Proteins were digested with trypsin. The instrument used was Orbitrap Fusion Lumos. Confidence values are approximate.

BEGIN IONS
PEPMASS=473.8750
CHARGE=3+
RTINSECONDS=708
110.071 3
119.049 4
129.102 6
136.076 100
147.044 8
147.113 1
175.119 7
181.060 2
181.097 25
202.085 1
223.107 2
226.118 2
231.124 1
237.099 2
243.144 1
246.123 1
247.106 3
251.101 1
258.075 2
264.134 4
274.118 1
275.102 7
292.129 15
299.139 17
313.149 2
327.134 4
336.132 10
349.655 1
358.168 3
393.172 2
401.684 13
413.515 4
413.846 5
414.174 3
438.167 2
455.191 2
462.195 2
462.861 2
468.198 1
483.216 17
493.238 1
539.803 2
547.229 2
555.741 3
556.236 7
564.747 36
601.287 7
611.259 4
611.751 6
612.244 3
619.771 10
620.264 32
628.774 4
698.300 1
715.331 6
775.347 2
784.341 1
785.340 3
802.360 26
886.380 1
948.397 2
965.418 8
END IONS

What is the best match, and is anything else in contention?
YQYYSNKHC(+58.01)R
Assignment confidence: very high

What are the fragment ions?
Y immonium	136.076
y8++	564.747
y9-NH3++	620.264
y6	802.360
YY-CO internal	299.139
y7++	483.216
b2	292.129
y6++	401.684
y9-H2O++	619.771
y2	336.132
y7	965.418
b2-NH3	275.102
y8-NH3++	556.236
y1	175.119
y4	601.287
y5	715.331
YY internal	327.134
y9++	628.774
a2	264.134
y6-NH3	785.340
y8-H2O++	555.741
y5++	358.168
H immonium	110.071
y3++	237.099
y6-NH3++	393.172
b3	455.191
b3-NH3	438.167
y7-NH3	948.397
YS-CO internal	223.107
y5-NH3	698.300
YSNK internal	493.238
b2-H2O	274.118
YS internal	251.101
y5-NH3++	349.655
NK internal	243.144
prec-NH3+++	468.198